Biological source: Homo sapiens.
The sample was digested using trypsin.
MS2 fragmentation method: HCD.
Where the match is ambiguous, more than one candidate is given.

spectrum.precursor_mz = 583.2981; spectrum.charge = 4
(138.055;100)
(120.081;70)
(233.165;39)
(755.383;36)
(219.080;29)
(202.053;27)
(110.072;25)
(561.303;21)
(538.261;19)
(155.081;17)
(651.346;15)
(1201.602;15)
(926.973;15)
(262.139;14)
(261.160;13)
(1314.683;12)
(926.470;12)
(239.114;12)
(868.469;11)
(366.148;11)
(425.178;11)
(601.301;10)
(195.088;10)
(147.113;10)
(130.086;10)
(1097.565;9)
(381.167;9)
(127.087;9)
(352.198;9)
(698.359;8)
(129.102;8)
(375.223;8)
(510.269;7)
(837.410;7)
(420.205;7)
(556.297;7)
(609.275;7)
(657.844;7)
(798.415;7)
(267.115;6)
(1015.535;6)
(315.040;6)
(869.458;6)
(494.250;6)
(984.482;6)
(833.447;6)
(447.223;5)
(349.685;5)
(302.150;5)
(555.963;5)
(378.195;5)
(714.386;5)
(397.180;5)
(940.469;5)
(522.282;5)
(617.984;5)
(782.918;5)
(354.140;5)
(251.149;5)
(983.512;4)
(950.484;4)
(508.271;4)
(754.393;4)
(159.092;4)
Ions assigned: 147.113 = y1, 262.139 = y2, 375.223 = y3, 561.303 = y4, 698.359 = y5, 349.685 = y5^2+, 755.383 = y6, 378.195 = y6^2+, 868.469 = y7, 1015.535 = y8, 508.271 = y8^2+, 1201.602 = y10, 601.301 = y10^2+, 1314.683 = y11, 657.844 = y11^2+, 714.386 = y12^2+, 782.918 = y13^2+, 522.282 = y13^3+, 833.447 = y14^2+, 555.963 = y14^3+, 926.470 = y16^2+, 617.984 = y16^3+, 219.080 = b2, 366.148 = b3, 129.102 = y1-H2O, 130.086 = y1-NH3, 155.081 = b2-CH4SO, 302.150 = b3-CH4SO, 195.088 = int(GH), 233.165 = int(FL-CO), 239.114 = int(TH), 251.149 = int(HL), 261.160 = int(FL), 352.198 = int(THL), 354.140 = int(DTH), 381.167 = int(GHW), 425.178 = int(ADTH), 447.223 = int(FLAD), 494.250 = int(LGHW), 110.072 = imm(H), 120.081 = imm(F), 159.092 = imm(W), 556.297 = y14^3+ isotope, 926.973 = y16^2+ isotope
Rank 1: AM(+15.99)FLADTHLLGEFLGHWLDK (prob. 99%)
Elemental formula: C109H160N26O29S | Calculated monoisotopic mass: 2329.1565 Da | Mass error: +2.9 ppm | Share of listed intensity explained: 67% | Backbone bonds with an ion: 16 of 19 | Protein match: Metallophosphoesterase 1 (MPPE1, Q53F39) | Position in protein: 72-91 | Observed mass: 2329.163 Da